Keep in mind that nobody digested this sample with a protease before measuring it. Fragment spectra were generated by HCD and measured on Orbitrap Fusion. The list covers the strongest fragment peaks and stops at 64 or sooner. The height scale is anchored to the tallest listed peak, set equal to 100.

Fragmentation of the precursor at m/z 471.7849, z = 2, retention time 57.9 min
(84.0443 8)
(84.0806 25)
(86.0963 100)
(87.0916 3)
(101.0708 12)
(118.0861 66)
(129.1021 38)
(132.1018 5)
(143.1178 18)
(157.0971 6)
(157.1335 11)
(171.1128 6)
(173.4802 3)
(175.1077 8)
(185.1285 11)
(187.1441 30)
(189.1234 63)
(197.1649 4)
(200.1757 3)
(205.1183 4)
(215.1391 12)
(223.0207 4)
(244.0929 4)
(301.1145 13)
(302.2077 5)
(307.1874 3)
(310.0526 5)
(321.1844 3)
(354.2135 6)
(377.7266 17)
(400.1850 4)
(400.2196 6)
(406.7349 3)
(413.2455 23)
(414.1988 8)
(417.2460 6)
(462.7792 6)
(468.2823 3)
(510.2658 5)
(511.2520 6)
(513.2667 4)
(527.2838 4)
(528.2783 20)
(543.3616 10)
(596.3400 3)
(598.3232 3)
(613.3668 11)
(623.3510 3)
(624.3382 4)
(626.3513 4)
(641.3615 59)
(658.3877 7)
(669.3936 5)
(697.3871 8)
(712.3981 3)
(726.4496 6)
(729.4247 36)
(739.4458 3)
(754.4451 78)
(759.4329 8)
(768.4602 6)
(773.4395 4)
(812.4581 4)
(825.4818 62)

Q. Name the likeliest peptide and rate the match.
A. KVGDQILAV [0.99]

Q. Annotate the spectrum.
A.
118.09	y1
189.12	y2
302.21	y3
400.22	b4
528.28	b5
641.36	b6
321.18	b6++
754.45	b7
377.73	b7++
825.48	b8
413.25	b8++
171.11	y2-H2O
697.39	y7-H2O
510.27	b5-H2O
511.25	b5-NH3
623.35	b6-H2O
624.34	b6-NH3
200.18	a2
613.37	a6
726.45	a7
462.78	prec-H2O++
129.10	internal-VG-CO
157.10	internal-VG
157.13	internal-LA-CO
185.13	internal-LA
244.09	internal-DQ
301.11	internal-GDQ
400.19	internal-VGDQ
414.20	internal-GDQI
84.04	imm(Q-NH3)
84.08	imm(K-NH3)
86.10	imm(L/I)
101.07	imm(Q)